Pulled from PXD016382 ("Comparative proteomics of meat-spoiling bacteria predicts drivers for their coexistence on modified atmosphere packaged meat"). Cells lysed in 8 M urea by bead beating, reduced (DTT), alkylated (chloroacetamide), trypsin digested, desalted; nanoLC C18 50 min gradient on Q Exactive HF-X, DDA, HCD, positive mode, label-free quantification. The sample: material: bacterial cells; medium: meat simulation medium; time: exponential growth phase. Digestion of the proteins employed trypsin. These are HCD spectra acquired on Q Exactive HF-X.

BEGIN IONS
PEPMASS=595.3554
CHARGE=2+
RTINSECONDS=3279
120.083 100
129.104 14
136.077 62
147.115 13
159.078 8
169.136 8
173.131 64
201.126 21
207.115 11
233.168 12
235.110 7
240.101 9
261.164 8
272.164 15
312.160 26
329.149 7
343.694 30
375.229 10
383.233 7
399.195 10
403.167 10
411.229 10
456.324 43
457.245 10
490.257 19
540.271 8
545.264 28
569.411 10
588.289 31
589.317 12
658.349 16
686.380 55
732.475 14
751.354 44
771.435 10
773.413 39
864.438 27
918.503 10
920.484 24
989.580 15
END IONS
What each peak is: y1 +K = 147.115 | y4 +PIV = 456.324 | y5 +L = 569.411 | y6 +Y = 732.475 | y8 +EQ = 989.580 | b2 +SI = 201.126 | y1-H2O = 129.104 | b3-H2O = 312.160 | a2 = 173.131 | imm Y = 136.077
Ranking:
- SIEQYLPIVK (confidence 0.99)
Mods: none | Bonds covered: 5 of 9 | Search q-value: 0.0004 | Observed mass: 1188.696 Da